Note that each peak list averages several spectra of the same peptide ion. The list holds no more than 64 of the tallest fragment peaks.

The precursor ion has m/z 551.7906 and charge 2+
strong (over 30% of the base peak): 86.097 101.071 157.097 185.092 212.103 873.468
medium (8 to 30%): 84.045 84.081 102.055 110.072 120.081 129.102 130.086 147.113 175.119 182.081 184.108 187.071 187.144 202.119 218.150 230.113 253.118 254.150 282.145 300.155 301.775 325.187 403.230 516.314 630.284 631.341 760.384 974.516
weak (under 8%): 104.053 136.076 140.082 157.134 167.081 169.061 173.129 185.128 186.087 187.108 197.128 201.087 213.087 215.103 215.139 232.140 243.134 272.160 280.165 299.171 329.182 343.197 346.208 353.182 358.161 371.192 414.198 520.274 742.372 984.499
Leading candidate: [Carbamidomethyl]-ATLEDLGQAK
Confidence in the match: high
Share of listed intensity explained: 61%
Cleavages seen: 9 of 9
Stretches of unproven order: none
What each peak is:
ion	m/z
imm E-H2O	84.045
imm K-NH3	84.081
imm L/I	86.097
a1	101.071
imm E	102.055
y1-H2O	129.102
y1-NH3	130.086
y1	147.113
GQ internal	186.087
TL-CO internal	187.144
TL-H2O internal	197.128
a2	202.119
b2-H2O	212.103
TL internal	215.139
y2	218.150
b2	230.113
LE internal	243.134
LGQ internal	299.171
b3-H2O	325.187
y3-NH3	329.182
b3	343.197
y3	346.208
LED internal	358.161
y4	403.230
DLGQ internal	414.198
y5	516.314
y6	631.341
y7-H2O	742.372
y7	760.384
y8	873.468
y9	974.516

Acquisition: Sampled organism(s): Escherichia coli. Spectra were acquired by HCD fragmentation.